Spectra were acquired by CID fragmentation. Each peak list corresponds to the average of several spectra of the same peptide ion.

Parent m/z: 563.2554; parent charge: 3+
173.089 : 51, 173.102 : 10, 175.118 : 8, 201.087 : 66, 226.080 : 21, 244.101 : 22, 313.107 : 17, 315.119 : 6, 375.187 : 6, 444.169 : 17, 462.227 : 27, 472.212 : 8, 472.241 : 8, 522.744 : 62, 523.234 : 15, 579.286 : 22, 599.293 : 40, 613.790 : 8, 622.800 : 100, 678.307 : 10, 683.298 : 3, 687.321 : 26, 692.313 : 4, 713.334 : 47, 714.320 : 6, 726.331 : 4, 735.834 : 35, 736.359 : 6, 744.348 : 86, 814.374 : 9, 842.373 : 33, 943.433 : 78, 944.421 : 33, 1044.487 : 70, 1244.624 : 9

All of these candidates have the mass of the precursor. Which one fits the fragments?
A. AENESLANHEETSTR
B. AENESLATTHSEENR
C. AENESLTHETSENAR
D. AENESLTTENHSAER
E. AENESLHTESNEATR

Candidate D, AENESLTTENHSAER. A count of matched b and y ions gives 11 for A, 11 for B, 13 for C, 19 for D and 11 for E.

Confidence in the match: 99%
Fragment assignments: 622.800 y11^2+, 744.348 y13^2+, 943.433 y8, 1044.487 y9, 201.087 b2, 522.744 y9^2+, 173.089 a2, 713.334 y6, 599.293 y5, 735.834 y13-17^2+, 842.373 y7, 944.421 y8 iso1, 462.227 y4, 687.321 y12^2+, 579.286 y10^2+, 444.169 b4, 678.307 y12-18^2+, 1244.624 y11, 613.790 b11^2+, 175.118 y1, 472.212 y8^2+, 315.119 b3, 375.187 y3